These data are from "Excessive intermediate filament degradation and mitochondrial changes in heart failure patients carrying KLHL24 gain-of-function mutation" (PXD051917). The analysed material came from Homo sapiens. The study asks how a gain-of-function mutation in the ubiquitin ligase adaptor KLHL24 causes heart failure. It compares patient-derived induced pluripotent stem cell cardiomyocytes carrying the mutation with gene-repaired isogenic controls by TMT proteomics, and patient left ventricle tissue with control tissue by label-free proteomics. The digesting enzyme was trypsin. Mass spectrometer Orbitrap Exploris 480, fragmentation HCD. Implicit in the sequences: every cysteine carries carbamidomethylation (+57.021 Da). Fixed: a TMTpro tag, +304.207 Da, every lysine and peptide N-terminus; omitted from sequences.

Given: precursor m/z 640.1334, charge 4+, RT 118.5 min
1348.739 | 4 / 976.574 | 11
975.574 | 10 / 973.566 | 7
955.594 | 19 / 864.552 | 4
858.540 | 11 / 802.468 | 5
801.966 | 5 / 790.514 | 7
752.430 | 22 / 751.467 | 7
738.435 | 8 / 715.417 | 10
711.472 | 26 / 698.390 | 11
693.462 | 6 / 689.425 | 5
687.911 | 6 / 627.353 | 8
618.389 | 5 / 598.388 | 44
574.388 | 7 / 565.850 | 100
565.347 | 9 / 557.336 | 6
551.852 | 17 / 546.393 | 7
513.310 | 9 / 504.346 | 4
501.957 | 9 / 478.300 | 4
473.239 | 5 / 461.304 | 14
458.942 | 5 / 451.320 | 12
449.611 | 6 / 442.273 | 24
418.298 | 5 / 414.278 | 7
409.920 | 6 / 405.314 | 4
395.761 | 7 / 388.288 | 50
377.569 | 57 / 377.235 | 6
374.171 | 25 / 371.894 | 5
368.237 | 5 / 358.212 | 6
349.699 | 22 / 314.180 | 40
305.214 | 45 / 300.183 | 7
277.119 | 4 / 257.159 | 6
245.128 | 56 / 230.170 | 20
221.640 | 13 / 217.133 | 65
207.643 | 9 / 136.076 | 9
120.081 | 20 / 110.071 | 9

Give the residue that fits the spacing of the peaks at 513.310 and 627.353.
The gap equals 114.043 and corresponds to asparagine (N), which has a residue mass of 114.043.

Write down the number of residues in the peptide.
Number of residues: 14.

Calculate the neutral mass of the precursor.
A neutral mass of 2556.504 Da follows from (m/z − 1.00728) × 4.

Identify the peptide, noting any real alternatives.
  HANAKPFEVPFLKF [99%]

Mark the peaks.
598.388: y2 +KF, 711.472: y3 +L, 858.540: y4 +F, 955.594: y5 +P, 478.300: y5^2, 442.273: b1 +H, 221.640: b1^2, 513.310: b2 +A, 257.159: b2^2, 627.353: b3 +N, 314.180: b3^2, 698.390: b4 +A, 349.699: b4^2, 565.850: b5^2 +K, 377.569: b5^3, 409.920: b6^3 +P, 687.911: b7^2 +F, 458.942: b7^3, 752.430: b8^2 +E, 501.957: b8^3, 801.966: b9^2 +V, 693.462: y3-H2O, 557.336: b5-NH3^2, 414.278: a1, 217.133: int(PF-CO), 245.128: int(PF), 277.119: int(FE), 358.212: int(PFL), 374.171: int(PFE), 473.239: int(PFEV), 504.346: int(AK), 546.393: int(LK), 618.389: int(NAK), 689.425: int(ANAK), 790.514: int(PFLK), 110.071: H immonium, 120.081: F immonium, 305.214: tag ion, 802.468: b9^2 isotope